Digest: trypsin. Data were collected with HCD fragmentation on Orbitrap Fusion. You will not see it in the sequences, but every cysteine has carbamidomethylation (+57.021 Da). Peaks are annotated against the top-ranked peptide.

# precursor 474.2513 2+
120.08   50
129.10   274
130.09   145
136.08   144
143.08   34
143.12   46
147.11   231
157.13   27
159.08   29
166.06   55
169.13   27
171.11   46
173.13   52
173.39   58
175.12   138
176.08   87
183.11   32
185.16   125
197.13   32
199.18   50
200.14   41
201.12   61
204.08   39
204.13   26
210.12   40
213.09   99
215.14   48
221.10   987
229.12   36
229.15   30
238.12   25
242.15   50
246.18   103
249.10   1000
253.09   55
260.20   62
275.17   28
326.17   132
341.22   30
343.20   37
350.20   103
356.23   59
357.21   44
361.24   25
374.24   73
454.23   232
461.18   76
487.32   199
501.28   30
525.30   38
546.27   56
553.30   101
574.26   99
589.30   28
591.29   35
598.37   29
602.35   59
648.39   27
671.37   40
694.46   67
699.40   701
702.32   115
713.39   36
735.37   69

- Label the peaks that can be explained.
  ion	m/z
y1	147.11
y2	246.18
y3	374.24
y4	487.32
y5	602.35
y6	699.40
y6++	350.20
b2	249.10
b4	461.18
b5	574.26
b6	702.32
y1-H2O	129.10
y1-NH3	130.09
y2-NH3	229.15
y3-H2O	356.23
y3-NH3	357.21
a2	221.10
a5	546.27
internal-DI-CO	201.12
internal-PD	213.09
internal-DI	229.12
internal-IQ	242.15
internal-PDI	326.17
internal-IQV	341.22
internal-PDIQ	454.23
internal-PDIQV	553.30

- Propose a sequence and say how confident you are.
  (pyro)-QHPDIQVK, near certain

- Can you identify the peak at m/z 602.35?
  The peak at m/z 602.35 is the ion y5, which here means the last 5 residues (DIQVK), charge 1+.

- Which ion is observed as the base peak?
  The ion at m/z 249.10 is b2, corresponding to the first 2 residues (QH), charge 1+.

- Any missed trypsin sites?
  No missed sites.

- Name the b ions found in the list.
  b2, b4, b5 and b6.